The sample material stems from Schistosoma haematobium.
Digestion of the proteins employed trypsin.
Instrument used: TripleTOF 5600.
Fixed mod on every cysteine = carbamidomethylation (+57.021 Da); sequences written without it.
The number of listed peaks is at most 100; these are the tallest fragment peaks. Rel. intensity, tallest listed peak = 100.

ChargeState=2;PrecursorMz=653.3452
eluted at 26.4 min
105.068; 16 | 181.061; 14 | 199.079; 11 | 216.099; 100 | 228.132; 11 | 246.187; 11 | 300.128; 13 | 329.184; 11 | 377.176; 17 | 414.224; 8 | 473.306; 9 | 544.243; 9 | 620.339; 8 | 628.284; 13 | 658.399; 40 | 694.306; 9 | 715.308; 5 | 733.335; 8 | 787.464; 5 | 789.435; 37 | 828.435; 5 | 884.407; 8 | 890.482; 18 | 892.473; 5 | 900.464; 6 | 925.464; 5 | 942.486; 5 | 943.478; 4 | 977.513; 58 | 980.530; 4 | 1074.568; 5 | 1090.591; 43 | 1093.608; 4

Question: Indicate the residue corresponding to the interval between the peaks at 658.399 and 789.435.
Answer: With a residue mass of 131.040, methionine (M) matches the gap of 131.036.

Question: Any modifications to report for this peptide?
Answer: No, none to report.

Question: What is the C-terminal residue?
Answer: It is lysine (K).

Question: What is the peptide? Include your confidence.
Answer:
#1 SQISTMGQNLVK, 99%

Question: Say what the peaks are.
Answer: 216.10 -> b2; 246.19 -> y2; 329.18 -> b3; 473.31 -> y4; 658.40 -> y6; 789.44 -> y7; 890.48 -> y8; 977.51 -> y9; 1090.59 -> y10

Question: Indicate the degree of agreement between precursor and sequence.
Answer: The expected m/z is 653.3452, making the error 0.0 ppm.

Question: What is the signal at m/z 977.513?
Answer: The identity of the m/z 977.513 peak is y9: the last 9 residues (STMGQNLVK), charge 1+.